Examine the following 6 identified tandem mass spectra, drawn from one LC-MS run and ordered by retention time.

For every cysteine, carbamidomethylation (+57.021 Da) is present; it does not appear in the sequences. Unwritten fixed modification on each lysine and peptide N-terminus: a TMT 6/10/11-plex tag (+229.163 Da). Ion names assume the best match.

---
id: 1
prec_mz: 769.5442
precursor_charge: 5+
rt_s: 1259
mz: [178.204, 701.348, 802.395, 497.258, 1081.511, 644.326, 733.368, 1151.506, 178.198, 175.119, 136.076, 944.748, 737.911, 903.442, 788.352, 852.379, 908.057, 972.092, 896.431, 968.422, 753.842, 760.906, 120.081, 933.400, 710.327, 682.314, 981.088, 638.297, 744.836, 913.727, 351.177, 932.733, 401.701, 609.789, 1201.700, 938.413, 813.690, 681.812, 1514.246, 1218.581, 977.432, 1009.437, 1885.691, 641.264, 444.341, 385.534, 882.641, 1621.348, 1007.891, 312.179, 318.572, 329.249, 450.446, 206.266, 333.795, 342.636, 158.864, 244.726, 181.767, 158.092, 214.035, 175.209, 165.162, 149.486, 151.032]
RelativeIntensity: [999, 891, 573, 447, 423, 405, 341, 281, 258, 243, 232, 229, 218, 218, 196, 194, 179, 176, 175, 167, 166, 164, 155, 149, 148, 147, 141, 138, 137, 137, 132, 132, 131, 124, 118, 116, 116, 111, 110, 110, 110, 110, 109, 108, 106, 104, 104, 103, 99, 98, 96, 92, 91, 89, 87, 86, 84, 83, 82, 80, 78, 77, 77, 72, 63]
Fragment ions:
ion	m/z
F immonium	120.081
Y immonium	136.076
y1-NH3	158.092
y1	175.119
y2	312.179
y6++	351.177
y7++	401.701
y4	497.258
b9++	609.789
b10++	638.297
y5	644.326
b11++	681.812
b11++ isotope	682.314
y6	701.348
b12++	710.327
b5	733.368
b13-H2O++	744.836
b13++	753.842
b14-H2O++	788.352
y7	802.395
b15-H2O++	852.379
b6	896.431
y8	903.442
b18-NH3++	968.422
b28+++	981.088
b8	1081.511
Proposed peptide: SSQSNYGQHGSGSSQSSGYGQHGSSSGQTTGFGQHR, 0.90

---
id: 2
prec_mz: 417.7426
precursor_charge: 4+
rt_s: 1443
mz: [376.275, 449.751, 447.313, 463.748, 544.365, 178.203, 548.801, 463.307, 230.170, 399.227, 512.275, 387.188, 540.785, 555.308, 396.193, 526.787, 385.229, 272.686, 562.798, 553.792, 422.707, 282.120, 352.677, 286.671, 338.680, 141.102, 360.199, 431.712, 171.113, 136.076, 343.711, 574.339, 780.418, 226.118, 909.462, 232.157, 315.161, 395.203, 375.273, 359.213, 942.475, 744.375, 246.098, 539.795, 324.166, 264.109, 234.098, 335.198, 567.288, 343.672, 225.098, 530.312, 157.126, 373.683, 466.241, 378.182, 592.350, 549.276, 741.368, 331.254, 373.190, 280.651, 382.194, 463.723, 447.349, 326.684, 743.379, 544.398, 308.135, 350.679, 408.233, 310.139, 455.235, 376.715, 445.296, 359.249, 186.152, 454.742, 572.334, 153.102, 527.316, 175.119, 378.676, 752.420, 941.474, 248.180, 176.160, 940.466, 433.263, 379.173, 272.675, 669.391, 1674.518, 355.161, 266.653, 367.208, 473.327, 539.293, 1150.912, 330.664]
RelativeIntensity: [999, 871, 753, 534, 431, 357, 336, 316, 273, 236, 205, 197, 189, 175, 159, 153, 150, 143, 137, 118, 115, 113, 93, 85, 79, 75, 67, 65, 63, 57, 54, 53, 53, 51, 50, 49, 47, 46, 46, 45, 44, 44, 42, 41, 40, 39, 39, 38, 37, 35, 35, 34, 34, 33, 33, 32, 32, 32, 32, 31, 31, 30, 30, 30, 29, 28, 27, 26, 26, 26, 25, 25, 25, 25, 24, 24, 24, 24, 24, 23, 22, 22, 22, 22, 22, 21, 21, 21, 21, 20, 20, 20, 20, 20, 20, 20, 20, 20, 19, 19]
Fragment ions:
ion	m/z
internal-PQ	226.118
cleaved tag	230.170
y3++	272.686
b3++	286.671
b4-NH3++	326.684
b4++	335.198
internal-PQE	355.161
b1	359.213
y1-NH3	359.249
y1	376.275
b5++	399.227
y2	447.313
b6-H2O++	454.742
b6-NH3++	455.235
b6++	463.748
b7++	512.275
y3	544.365
b8-H2O++	553.792
b3-NH3	555.308
b8++	562.798
b3	572.334
b4	669.391
b5-NH3	780.418
b6-NH3	909.462
Proposed peptide: EGRPQEPTPAK, 0.99

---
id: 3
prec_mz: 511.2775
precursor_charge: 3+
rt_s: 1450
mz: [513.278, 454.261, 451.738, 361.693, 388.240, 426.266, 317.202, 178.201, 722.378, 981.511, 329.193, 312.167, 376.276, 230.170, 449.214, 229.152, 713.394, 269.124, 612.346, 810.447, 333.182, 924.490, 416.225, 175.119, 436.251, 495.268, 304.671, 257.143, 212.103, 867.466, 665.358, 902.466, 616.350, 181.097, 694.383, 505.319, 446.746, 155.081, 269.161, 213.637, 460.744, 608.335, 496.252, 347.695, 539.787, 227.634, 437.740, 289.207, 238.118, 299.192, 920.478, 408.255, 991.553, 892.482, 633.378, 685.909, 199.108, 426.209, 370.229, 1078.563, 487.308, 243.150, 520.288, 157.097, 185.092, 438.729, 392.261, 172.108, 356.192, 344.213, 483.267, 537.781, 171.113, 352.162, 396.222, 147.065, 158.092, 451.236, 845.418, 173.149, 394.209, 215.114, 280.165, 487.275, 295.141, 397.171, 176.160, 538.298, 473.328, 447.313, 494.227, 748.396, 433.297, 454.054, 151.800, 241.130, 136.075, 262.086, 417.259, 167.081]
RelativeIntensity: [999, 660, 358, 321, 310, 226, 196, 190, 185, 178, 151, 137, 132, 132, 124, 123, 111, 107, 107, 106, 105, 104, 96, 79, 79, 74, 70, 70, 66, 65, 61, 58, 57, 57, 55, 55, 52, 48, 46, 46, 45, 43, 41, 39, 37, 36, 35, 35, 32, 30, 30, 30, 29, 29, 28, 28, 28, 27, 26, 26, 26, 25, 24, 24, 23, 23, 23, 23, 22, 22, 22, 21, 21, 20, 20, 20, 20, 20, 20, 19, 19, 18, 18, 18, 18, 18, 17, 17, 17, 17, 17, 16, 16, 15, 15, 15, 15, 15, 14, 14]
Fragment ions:
ion	m/z
internal-PG	155.081
internal-PS-CO	157.097
y1-NH3	158.092
internal-PS-H2O	167.081
internal-PT-CO	171.113
y1	175.119
internal-PT-H2O	181.097
internal-PS	185.092
internal-PT	199.108
internal-PGG	212.103
y2-NH3	215.114
b2++	227.634
cleaved tag	230.170
y5++	257.143
internal-PGGG	269.124
a1	289.207
b4++	304.671
y3-NH3	312.167
b1	317.202
y3	329.193
b5++	333.182
b6++	361.693
y4	416.225
a2	426.266
b2-H2O	436.251
b8-H2O++	451.738
b2	454.261
b8++	460.744
y5-H2O	495.268
y5-NH3	496.252
y5	513.278
y12++	539.787
b4	608.335
y6	612.346
b5	665.358
a6	694.383
y7	713.394
b6	722.378
y8	810.447
y9	867.466
a8	892.482
b8-H2O	902.466
b8	920.478
y10	924.490
y11	981.511
y12	1078.563
Proposed peptide: SHPGGGPTVPSPGR, 0.99

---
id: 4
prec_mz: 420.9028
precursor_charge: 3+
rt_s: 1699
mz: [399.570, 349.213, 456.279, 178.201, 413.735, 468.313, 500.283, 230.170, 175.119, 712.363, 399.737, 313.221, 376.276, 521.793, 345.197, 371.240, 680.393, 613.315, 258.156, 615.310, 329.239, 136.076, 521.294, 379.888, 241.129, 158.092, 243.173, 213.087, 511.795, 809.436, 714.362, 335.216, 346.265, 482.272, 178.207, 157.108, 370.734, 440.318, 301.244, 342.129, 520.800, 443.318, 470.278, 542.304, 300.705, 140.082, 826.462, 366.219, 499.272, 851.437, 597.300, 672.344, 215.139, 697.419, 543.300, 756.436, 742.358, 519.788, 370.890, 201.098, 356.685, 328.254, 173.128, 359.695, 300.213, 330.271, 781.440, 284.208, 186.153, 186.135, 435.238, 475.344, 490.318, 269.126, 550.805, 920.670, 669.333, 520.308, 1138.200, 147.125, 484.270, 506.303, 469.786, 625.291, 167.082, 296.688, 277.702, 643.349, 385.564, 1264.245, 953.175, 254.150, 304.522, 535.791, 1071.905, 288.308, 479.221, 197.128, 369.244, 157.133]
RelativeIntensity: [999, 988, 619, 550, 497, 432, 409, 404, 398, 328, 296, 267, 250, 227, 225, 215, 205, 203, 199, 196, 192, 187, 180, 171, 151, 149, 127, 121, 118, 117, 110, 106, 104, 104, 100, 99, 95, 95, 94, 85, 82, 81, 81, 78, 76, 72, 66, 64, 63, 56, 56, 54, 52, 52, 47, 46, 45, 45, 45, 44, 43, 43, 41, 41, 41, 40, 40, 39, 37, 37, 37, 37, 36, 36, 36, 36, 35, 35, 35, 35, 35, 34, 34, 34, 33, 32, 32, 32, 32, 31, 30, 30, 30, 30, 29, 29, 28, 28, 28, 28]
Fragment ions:
ion	m/z
y1-H2O	157.108
y1-NH3	158.092
y1	175.119
cleaved tag	230.170
b2++	243.173
y2-CH4SO	258.156
a1	301.244
b1	329.239
internal-PDE	342.129
b4++	349.213
y3-CH4SO	371.240
precursor-CH4SO+++	399.570
b5++	413.735
y3	435.238
b2-NH3	468.313
b6++	470.278
y4-CH4SO	500.283
y5-CH4SO	615.310
b4-NH3	680.393
b4	697.419
y6-CH4SO	712.363
b5-NH3	809.436
b5	826.462
Proposed peptide: VRPDEIM[+15.9949]R, 0.98

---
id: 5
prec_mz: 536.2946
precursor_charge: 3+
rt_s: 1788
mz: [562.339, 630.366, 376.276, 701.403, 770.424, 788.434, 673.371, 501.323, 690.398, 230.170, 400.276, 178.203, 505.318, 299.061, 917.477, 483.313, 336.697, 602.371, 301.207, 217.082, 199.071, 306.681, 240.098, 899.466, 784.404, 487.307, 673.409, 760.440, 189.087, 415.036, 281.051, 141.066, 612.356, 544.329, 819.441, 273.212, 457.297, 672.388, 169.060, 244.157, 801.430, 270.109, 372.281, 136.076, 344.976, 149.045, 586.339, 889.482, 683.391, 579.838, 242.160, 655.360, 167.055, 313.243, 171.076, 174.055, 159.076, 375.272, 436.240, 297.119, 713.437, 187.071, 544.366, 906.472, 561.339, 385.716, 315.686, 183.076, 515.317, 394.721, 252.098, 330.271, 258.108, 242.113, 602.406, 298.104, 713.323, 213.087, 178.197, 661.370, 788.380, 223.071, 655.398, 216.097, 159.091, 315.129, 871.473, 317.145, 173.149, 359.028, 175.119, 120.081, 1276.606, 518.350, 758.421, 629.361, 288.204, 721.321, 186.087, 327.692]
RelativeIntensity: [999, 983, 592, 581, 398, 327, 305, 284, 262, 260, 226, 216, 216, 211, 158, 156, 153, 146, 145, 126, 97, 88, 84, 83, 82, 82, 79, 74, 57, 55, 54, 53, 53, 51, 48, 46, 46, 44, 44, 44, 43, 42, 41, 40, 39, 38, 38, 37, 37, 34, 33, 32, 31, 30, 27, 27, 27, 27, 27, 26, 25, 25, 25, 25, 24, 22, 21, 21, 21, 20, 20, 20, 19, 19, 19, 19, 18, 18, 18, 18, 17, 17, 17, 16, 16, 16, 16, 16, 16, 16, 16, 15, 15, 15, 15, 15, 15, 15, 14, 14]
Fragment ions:
ion	m/z
internal-AS-H2O	141.066
internal-AS	159.076
internal-GE-H2O	169.060
internal-QG	186.087
internal-GE	187.071
internal-SE-CO	189.087
internal-SE-H2O	199.071
internal-SE	217.082
cleaved tag	230.170
internal-EQ-H2O	240.098
y2-H2O++	244.157
internal-EQ	258.108
a1	273.212
internal-EQG-H2O	297.119
b1	301.207
internal-EQG	315.129
y4-H2O++	336.697
a2	372.281
y1	376.276
b2	400.276
b3-H2O	483.313
y2-H2O	487.307
b3	501.323
y2	505.318
y3-H2O	544.329
y3	562.339
a4	602.371
b4-H2O	612.356
b4	630.366
y4-H2O	672.388
y4-NH3	673.371
a5	673.409
b5-H2O	683.391
y4	690.398
b5	701.403
a6	760.440
b6-H2O	770.424
b6	788.434
y5-H2O	801.430
y5	819.441
a7	889.482
b7-H2O	899.466
y6	906.472
b7	917.477
Proposed peptide: AVTEASEQGEK, 0.99

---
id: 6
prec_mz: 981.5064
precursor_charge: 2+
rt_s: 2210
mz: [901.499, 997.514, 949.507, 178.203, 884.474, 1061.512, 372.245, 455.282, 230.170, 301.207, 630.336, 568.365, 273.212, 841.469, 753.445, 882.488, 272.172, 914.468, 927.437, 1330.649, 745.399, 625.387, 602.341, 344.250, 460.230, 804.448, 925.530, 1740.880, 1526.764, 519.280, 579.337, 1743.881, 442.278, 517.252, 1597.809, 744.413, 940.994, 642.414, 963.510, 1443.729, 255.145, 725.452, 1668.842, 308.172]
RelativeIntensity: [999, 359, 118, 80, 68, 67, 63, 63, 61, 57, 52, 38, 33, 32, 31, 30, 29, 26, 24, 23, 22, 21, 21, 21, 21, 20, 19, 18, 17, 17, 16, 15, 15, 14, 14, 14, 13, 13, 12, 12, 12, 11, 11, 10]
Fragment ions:
ion	m/z
cleaved tag	230.170
y2-NH3	255.145
y2	272.172
a1	273.212
b1	301.207
internal-HGL	308.172
a2	344.250
b2	372.245
y4	442.278
b3-CH4SO	455.282
internal-PPQH	460.230
internal-PPQHG	517.252
b3	519.280
b4-CH4SO	568.365
y5	579.337
b5-CH4SO	625.387
internal-PPQHGL	630.336
b6-CH4SO	753.445
y7	804.448
b7-CH4SO	882.488
y8-NH3	884.474
y8	901.499
precursor-CH4SO++	949.507
b8-CH4SO	997.514
b8	1061.512
y12	1330.649
y13	1443.729
y14-CH4SO	1526.764
y15-CH4SO	1597.809
Proposed peptide: AAM[+15.9949]LGQEDPPQHGLPR, 0.99

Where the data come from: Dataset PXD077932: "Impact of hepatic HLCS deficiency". The sample was prepared from Mus musculus. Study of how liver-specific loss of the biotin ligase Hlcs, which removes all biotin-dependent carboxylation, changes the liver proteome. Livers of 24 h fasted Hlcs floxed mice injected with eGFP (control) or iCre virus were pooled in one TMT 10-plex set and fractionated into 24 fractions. The proteins underwent trypsin digestion. Fragmentation was carried out by HCD, with Orbitrap Fusion Lumos as the instrument.